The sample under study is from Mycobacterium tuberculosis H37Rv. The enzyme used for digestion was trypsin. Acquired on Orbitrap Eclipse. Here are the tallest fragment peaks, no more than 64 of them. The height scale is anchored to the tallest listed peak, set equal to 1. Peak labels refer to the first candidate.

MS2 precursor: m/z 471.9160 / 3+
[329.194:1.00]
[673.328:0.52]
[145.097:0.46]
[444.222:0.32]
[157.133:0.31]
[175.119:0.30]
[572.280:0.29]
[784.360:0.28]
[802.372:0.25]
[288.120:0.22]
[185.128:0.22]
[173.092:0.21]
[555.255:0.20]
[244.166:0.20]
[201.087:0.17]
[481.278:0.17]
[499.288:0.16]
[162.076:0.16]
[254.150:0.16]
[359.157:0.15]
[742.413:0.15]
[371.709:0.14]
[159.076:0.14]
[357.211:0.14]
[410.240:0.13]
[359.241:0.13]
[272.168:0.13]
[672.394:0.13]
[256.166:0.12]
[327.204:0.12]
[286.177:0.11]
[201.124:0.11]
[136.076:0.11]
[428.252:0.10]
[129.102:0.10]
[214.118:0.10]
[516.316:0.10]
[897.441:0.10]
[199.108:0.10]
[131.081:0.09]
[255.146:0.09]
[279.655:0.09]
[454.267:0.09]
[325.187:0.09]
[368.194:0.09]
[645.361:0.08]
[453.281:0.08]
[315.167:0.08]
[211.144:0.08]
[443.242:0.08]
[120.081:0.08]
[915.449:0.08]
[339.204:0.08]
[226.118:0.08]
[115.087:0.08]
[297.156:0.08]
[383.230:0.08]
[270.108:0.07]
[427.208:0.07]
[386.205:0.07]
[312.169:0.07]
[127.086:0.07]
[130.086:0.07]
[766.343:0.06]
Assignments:
ion	m/z
y1 +R	175.12
y3 +GP	329.19
y4 +D	444.22
y5 +Q	572.28
y6 +T	673.33
y7 +E	802.37
y8 +L	915.45
b2 +TA	173.09
b3 +L	286.18
b4 +A	357.21
b5 +A	428.25
b6 +A	499.29
y2-17	255.15
y3-17	312.17
y5-17	555.26
y7-18	784.36
y8-18	897.44
b4-18	339.20
b5-18	410.24
b6-18	481.28
a2	145.10
internal-AL-28	157.13
internal-AL	185.13
internal-AAA	214.12
internal-ALA	256.17
internal-DGP	270.11
internal-ALAA	327.20
internal-ETQ	359.16
Interpretation: TALAAALETQDGPR (firm, 99%)
Elemental formula: C59H100N18O22 | Explained intensity: 62% | Backbone bonds with an ion: 11 of 13 | Protein's organism: Mycobacterium tuberculosis